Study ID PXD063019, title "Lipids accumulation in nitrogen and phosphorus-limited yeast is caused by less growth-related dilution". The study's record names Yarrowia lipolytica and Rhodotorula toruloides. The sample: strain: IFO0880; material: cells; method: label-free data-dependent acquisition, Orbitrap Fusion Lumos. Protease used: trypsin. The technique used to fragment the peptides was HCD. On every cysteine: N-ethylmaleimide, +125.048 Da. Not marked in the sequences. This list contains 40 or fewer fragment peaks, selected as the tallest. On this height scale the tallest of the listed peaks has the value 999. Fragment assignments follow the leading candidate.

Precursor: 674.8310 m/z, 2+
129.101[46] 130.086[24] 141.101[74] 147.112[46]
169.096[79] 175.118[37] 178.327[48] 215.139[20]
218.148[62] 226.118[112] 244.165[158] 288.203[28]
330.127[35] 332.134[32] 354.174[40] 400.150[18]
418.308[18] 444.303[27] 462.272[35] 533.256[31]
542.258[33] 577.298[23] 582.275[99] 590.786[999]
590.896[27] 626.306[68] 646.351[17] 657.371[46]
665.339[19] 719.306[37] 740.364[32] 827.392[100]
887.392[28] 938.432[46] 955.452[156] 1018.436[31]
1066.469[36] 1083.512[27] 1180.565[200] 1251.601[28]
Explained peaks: {"147.112": "y1 +K", "218.148": "y2 +A", "462.272": "y4 +ML", "577.298": "y5 +D", "740.364": "y6 +Y", "827.392": "y7 +S", "955.452": "y8 +Q", "1083.512": "y9 +Q", "542.258": "y9++", "1180.565": "y10 +P", "590.786": "y10++", "1251.601": "y11 +A", "626.306": "y11++", "169.096": "b2 +PA", "887.392": "b8", "1018.436": "b9 +M", "129.101": "y1-H2O", "130.086": "y1-NH3", "938.432": "y8-NH3", "1066.469": "y9-NH3", "533.256": "y9-H2O++", "582.275": "y10-NH3++", "141.101": "a2", "226.118": "internal-PQ", "354.174": "internal-PQQ"}
Suggested sequence: PAPQQSYDMLAK
Estimated confidence: 99%
Modified residues: none
Calculated monoisotopic mass: 1347.6493 Da
Share of listed intensity explained: 81%
Bonds covered: 11 of 11
Observed mass: 1347.647 Da